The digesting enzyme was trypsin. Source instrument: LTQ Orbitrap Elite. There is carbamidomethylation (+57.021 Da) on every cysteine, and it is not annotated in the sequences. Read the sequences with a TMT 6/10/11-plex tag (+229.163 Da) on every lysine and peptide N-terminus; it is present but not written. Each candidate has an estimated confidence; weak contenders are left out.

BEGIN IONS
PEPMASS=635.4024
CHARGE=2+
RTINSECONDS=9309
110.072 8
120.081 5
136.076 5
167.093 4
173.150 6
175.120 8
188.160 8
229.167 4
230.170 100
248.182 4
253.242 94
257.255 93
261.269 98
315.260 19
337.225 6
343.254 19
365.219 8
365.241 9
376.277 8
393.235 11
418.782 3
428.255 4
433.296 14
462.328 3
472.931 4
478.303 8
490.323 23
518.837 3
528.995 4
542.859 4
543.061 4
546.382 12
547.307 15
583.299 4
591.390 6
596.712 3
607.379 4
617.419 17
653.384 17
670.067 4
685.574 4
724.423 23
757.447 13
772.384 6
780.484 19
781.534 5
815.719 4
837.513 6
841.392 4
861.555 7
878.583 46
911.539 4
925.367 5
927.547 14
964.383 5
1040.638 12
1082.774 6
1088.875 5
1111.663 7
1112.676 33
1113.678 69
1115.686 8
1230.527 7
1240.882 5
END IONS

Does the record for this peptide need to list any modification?
No, none.

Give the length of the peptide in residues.
Residues: 7.

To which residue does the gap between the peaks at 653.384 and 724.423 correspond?
That is a gap of 71.039, so it matches alanine (A) (residue mass 71.037).

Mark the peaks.
y1 +K: 376.277
y2 +G: 433.296
y3 +L: 546.382
y4 +A: 617.419
y5 +Y: 780.484
y6 +F: 927.547
b1 +L: 343.254
b2 +F: 490.323
b3 +Y: 653.384
b4 +A: 724.423
b5 +L: 837.513
a1: 315.260
a2: 462.328
F immonium: 120.081
Y immonium: 136.076
cleaved tag: 230.170

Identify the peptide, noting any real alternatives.
#1 LFYALGK	99%

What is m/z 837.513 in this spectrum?
m/z 837.513 is due to b5, that is, the first 5 residues (LFYAL), charge 1+.

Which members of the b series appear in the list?
b1, b2, b3, b4 and b5.

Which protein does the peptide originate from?
Protein transport protein Sec31A (MGAL_10B003759, A0A8B6DRZ8), residues 797 to 803.

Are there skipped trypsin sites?
Missed sites: 0.